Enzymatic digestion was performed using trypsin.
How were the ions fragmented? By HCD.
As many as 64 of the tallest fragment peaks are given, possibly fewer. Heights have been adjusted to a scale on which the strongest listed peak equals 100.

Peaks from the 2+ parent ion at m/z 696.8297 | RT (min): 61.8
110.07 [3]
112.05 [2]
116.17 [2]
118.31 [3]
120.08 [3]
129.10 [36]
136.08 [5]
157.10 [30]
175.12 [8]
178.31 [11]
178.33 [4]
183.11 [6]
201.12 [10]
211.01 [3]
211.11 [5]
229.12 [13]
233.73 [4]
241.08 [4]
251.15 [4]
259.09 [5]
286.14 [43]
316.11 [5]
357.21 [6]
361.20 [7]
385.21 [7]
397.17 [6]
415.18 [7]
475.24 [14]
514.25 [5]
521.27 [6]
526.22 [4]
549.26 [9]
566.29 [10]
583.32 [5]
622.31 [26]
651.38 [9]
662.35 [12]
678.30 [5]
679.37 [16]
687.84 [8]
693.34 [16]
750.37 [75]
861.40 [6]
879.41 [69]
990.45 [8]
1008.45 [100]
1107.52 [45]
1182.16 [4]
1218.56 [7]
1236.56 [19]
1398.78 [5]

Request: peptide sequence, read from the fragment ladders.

Given a precursor m/z of 696.8297 and a charge of 2+, the neutral mass equals 1391.645 Da.

Stepping through the y ions from the C-terminus, beginning from water plus a proton (19.018):
y1 175.12: +156.10 = R
y2 361.20: +186.08 = W
y3 475.24: +114.04 = N
y4 622.31: +147.07 = F
y5 693.34: +71.03 = A
y6 750.37: +57.03 = G
y7 879.41: +129.04 = E
y8 1008.45: +129.04 = E
y9 1107.52: +99.07 = V
y10 1236.56: +129.04 = E
Between the last y ion and the whole peptide (MH+): 156.09 = tentatively R, or G + V, order unknown

b fragments, read from the N-terminus, starting with one proton (1.007):
b? 157.10: +156.09 = tentatively R, or G + V, order unknown
b? 286.14: +129.04 = E
b? 385.21: +99.07 = V
b? 514.25: +129.04 = E

Sequence with mass gaps: (156.09 Da)EVEEGAFNWR.

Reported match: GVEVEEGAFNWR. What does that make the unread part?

- GV: calculated 156.090, observed 156.09
The whole peptide comes to 1391.647 Da, against 1391.645 measured.

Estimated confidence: almost certain
What each peak is: 120.08 immonium F; 129.10 a2+; 157.10 b2+; 175.12 y1+; 201.12 int(VE-CO); 211.11 int(VE-H2O); 229.12 int(VE); 241.08 int(EE-H2O); 259.09 int(EE); 286.14 b3+; 357.21 a4+; 361.20 y2+; 385.21 b4+; 415.18 int(VEEG); 475.24 y3+; 514.25 b5+; 622.31 y4+; 693.34 y5+; 750.37 y6+; 861.40 y7-H2O+; 879.41 y7+; 990.45 y8-H2O+; 1008.45 y8+; 1107.52 y9+; 1236.56 y10+